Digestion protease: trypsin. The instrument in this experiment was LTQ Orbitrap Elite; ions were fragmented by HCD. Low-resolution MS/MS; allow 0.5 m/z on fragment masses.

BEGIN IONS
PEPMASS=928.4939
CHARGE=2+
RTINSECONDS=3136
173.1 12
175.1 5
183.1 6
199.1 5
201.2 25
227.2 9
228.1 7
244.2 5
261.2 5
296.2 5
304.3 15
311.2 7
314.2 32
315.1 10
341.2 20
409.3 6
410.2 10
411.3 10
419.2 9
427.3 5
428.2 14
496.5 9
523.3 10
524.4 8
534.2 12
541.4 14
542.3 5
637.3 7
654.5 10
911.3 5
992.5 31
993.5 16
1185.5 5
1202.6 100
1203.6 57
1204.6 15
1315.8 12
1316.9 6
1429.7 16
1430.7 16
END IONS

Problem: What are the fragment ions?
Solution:
m/z 175.1: y1
m/z 304.3: y2
m/z 419.2: y3
m/z 534.2: y4
m/z 992.5: y8
m/z 1202.6: y10
m/z 1315.8: y11
m/z 1429.7: y12
m/z 201.2: b2
m/z 314.2: b3
m/z 427.3: b4
m/z 541.4: b5
m/z 654.5: b6
m/z 1185.5: y10-17
m/z 183.1: b2-18
m/z 296.2: b3-18
m/z 409.3: b4-18
m/z 523.3: b5-18
m/z 173.1: a2
m/z 542.3: b5 isotope
m/z 993.5: y8 isotope
m/z 1203.6: y10 isotope
m/z 1316.9: y11 isotope
m/z 1430.7: y12 isotope

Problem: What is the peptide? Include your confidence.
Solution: TVLINLPIPFVDDDER
Reliability: very strong

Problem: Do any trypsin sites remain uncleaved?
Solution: No, none.

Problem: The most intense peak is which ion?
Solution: m/z 1202.6 is identified as y10, representing the last 10 residues (PIPFVDDDER), charge 1+.

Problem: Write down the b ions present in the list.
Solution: b2, b3, b4, b5 and b6.